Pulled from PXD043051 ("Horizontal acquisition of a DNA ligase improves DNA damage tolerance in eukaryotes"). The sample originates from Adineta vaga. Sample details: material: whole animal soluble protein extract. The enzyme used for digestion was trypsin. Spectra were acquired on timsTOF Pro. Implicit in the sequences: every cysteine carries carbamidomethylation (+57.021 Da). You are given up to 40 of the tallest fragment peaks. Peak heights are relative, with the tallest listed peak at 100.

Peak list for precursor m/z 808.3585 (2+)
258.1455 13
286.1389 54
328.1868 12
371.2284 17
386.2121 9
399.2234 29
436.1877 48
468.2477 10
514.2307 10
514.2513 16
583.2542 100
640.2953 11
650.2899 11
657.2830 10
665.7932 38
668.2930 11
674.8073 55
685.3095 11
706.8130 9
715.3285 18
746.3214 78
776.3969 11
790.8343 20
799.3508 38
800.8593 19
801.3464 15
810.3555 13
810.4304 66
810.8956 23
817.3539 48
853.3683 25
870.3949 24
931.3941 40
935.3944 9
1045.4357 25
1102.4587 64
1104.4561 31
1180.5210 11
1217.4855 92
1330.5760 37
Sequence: GEVLDGNNAYFCEK (99%)
Molecular formula: C69H102N18O25S; Monoisotopic mass: 1614.6984 Da; Mass error: +2.5 ppm; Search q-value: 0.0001
Marked peaks: 258.1455 -> a3, 286.1389 -> b3, 328.1868 -> internal VLD, 371.2284 -> a4, 399.2234 -> b4, 436.1877 -> y3, 514.2513 -> b5, 583.2542 -> y4, 657.2830 -> y11-NH3(2+), 665.7932 -> y11(2+), 668.2930 -> b7-NH3, 685.3095 -> b7, 706.8130 -> y12-NH3(2+), 715.3285 -> y12(2+), 746.3214 -> y5, 799.3508 -> b8, 817.3539 -> y6, 853.3683 -> b9-NH3, 870.3949 -> b9, 931.3941 -> y7, 1045.4357 -> y8, 1102.4587 -> y9, 1180.5210 -> b11, 1217.4855 -> y10, 1330.5760 -> y11